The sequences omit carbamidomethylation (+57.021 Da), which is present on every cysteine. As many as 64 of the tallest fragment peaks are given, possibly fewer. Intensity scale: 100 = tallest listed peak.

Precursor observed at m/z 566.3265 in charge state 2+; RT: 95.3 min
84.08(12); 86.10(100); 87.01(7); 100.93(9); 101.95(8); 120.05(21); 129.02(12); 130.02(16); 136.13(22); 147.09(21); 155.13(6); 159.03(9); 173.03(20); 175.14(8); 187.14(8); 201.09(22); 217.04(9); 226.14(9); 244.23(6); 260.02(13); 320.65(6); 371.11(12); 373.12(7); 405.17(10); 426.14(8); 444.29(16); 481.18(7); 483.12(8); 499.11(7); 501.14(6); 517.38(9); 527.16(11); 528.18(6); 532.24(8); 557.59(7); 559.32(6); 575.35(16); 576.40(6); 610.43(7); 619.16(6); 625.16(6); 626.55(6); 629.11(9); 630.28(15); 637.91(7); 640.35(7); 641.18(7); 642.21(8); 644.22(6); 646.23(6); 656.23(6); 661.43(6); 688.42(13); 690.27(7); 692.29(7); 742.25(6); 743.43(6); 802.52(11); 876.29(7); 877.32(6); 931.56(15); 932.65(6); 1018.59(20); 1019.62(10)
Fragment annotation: 147.09 -> y1 +K | 575.35 -> y5 | 688.42 -> y6 +L | 802.52 -> y7 +N | 931.56 -> y8 +E | 1018.59 -> y9 +S | 201.09 -> b2 +IS | 129.02 -> y1-H2O | 130.02 -> y1-NH3 | 426.14 -> b4-H2O | 742.25 -> b7-NH3 | 173.03 -> a2 | 444.29 -> y4 or b4 | 576.40 -> y5+i | 932.65 -> y8+i | 1019.62 -> y9+i
Proposed peptide: ISENLMAIIK, secure
Modified residues: none; Intensity explained: 31%; Bond coverage: 6 of 9; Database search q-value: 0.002; Protein: DNA excision repair protein ERCC-6-like (ERCC6L, Q2NKX8); Protein's organism: Homo sapiens; Measured neutral mass: 1130.638 Da

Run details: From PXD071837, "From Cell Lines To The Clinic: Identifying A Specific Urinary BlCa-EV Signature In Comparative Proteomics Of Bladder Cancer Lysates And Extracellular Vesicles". The sample is from Homo sapiens. Proteins were proteolysed with trypsin. The measurements used Orbitrap Eclipse as the mass spectrometer and HCD for fragmentation. The fragment scans are low resolution (about ±0.5 m/z).